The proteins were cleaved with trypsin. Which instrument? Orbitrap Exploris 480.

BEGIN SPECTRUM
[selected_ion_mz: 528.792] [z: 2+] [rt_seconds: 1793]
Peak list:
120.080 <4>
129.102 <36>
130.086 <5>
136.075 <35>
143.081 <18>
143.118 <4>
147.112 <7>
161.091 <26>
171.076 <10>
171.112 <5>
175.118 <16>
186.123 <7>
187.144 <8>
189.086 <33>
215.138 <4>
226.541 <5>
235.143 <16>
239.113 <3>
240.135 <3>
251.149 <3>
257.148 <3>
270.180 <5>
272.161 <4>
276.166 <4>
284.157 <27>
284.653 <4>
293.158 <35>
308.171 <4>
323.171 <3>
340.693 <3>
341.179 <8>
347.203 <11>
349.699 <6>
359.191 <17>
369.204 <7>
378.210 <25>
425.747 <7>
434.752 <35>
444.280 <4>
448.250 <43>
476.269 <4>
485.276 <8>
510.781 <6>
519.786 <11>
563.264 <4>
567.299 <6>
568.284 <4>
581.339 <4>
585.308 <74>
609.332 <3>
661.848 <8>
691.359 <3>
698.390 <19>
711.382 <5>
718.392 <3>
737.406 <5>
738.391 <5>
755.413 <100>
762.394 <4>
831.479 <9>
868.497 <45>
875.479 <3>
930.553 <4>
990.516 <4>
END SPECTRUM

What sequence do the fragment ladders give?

With a charge of 2+, the precursor at m/z 528.792 amounts to 1055.569 Da as a neutral molecule.

Here is the y series, read from the C-terminus and starting from water plus a proton (19.018):
y1 175.118: +156.100 = R
y2 276.166: +101.048 = T
y3 347.203: +71.037 = A
y4 448.250: +101.047 = T
y5 585.308: +137.058 = H
y6 698.390: +113.082 = L/I
y7 755.413: +57.023 = G
y8 868.497: +113.084 = L/I
From the final y ion to the whole peptide (MH+): 188.08 = tentatively G + M, or S + T, order unknown

We read the b series from the N-terminus, starting from a proton (1.007):
b2 189.086: +188.079 = tentatively G + M, or S + T, order unknown
b4 359.191: +170.105 = tentatively A + V, or G + L/I, order unknown
b6 609.332: +250.141 = tentatively H + L/I, order unknown

The steps fix (188.079 Da)LGLHTATR, where a mass stands for residues that they leave open. Any L could be I.

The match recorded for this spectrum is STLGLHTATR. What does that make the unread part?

188.079: ST, 188.080 by calculation
Total: 1055.572 Da calculated, 1055.569 Da from the precursor.

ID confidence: 0.99
Annotated peaks: 143.118 [LG-CO internal], 161.091 [a2], 171.076 [b2-H2O], 171.112 [LG internal], 175.118 [y1], 187.144 [TL-CO internal], 189.086 [b2], 215.138 [TL internal], 239.113 [HT internal], 251.149 [LH internal], 272.161 [TLG internal], 276.166 [y2], 284.157 [b3-H2O], 293.158 [y5(2+)], 308.171 [GLH internal], 340.693 [y6-H2O(2+)], 341.179 [b4-H2O], 347.203 [y3], 349.699 [y6(2+)], 359.191 [b4], 369.204 [y7-H2O(2+)], 378.210 [y7(2+)], 425.747 [y8-H2O(2+)], 434.752 [y8(2+)], 448.250 [y4], 476.269 [y9-H2O(2+)], 485.276 [y9(2+)], 519.786 [parent-H2O(2+)], 567.299 [y5-H2O], 568.284 [y5-NH3], 581.339 [a6], 585.308 [y5], 609.332 [b6], 698.390 [y6], 737.406 [y7-H2O], 738.391 [y7-NH3], 755.413 [y7], 868.497 [y8]